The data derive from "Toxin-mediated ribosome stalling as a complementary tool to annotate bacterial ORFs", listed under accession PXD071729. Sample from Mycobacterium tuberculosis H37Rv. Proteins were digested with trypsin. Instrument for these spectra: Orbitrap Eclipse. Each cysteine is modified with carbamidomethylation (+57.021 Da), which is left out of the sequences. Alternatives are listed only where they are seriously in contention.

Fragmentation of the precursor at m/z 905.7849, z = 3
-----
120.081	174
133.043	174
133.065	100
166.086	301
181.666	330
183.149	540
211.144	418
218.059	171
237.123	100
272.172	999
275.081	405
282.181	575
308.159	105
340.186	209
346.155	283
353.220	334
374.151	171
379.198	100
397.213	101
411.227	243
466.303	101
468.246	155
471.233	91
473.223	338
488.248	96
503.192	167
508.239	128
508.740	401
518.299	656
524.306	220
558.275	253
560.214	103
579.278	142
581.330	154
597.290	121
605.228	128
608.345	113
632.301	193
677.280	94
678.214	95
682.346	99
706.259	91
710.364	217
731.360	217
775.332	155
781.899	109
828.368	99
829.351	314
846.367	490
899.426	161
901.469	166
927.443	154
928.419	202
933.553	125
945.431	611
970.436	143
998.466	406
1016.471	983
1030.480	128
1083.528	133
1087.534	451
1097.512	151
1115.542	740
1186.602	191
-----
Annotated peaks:
166.086: y1
237.123: y2
308.159: y3
518.299: y5
488.248: b4
846.367: b8
945.431: b9
1016.471: b10
1115.542: b11
471.233: b4-17
829.351: b8-17
928.419: b9-17
998.466: b10-18
275.081: int(CGG)
282.181: int(ALP)
340.186: int(PIE)
353.220: int(PIAA)
374.151: int(VCGG)
411.227: int(PIEA)
524.306: int(PIEAL)
120.081: F immonium
133.043: C(cam) immonium
Putative peptide: QIVM[Oxidation]GDADVAVCGGVEGPIEALPIAAF
Estimated probability: 90%
Modifications: oxidation on M4
Formula: C119H191N29O39S2
Calculated monoisotopic mass: 2714.3295 Da
Matched intensity: 47%
Backbone bonds with an ion: 9 of 26
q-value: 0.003
Source protein: 3-oxoacyl-[acyl-carrier-protein] synthase 1 (kasA, P9WQD9)
Organism: Mycobacterium tuberculosis
Measured neutral mass: 2714.333 Da